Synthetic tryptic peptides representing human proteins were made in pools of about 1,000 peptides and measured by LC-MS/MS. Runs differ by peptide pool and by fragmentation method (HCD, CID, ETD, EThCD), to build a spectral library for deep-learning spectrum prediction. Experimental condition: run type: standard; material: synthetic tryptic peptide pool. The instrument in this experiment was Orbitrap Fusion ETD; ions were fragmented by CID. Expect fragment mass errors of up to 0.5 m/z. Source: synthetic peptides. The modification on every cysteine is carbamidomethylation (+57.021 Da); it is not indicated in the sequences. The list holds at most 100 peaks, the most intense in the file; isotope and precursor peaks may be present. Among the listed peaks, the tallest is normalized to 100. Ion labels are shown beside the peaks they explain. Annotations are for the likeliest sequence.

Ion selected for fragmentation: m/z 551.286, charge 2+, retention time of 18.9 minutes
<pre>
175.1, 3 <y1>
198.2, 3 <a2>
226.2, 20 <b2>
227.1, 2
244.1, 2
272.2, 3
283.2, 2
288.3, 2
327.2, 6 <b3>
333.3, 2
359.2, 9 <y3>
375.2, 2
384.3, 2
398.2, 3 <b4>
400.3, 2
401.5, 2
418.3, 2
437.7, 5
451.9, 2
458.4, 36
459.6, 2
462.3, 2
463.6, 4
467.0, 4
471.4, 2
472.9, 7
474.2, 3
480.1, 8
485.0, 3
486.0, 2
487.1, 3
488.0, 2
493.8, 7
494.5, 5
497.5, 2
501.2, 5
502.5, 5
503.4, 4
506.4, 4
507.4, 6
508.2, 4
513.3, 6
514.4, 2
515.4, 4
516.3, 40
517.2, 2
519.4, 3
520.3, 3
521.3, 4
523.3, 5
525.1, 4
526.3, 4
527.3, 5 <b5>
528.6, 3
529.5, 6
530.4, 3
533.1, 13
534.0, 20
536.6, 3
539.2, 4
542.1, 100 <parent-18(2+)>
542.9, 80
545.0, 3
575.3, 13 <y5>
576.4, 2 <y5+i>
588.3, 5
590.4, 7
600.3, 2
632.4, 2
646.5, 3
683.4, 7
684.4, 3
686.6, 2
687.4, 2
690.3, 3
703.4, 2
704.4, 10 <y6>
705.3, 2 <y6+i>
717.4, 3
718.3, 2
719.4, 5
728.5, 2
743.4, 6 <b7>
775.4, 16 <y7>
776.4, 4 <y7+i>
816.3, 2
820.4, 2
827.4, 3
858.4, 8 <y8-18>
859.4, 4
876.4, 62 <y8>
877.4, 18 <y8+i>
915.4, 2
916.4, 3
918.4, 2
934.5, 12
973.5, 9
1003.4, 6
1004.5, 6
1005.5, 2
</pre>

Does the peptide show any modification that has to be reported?
Modifications to report: none.

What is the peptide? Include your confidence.
PQTAETDAIR [firm, 99%]